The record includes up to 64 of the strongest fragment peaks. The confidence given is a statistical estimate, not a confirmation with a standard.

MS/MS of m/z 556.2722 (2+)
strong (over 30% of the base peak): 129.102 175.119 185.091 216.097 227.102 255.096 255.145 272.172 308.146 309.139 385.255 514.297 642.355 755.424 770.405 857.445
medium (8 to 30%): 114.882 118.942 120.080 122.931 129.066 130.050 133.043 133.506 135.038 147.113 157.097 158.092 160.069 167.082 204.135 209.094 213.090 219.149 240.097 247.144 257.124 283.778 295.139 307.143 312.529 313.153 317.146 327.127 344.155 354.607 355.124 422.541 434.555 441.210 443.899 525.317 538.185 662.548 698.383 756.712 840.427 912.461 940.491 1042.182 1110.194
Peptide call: (ac)-DPSQQELPR
Probability correct: 0.99
Error: -0.6 ppm
Intensity explained: 42%
Source protein: Fatty acid synthase (FASN, P49327)
Taxon: Homo sapiens
Precursor neutral mass: 1110.530 Da
Ions assigned: 175.12 y(1) | 272.17 y(2) | 385.26 y(3) | 514.30 y(4) | 642.36 y(5) | 857.45 y(7) | 255.10 b(2) | 158.09 y(1)-NH3 | 255.15 y(2)-NH3 | 840.43 y(7)-NH3 | 130.05 a(1) | 227.10 a(2) | 295.14 int PSQ-H2O | 313.15 int PSQ | 344.16 int SQQ | 441.21 int PSQQ

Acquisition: The sample is from Homo sapiens. Proteins were subjected to digestion with trypsin. Spectra were acquired by HCD fragmentation.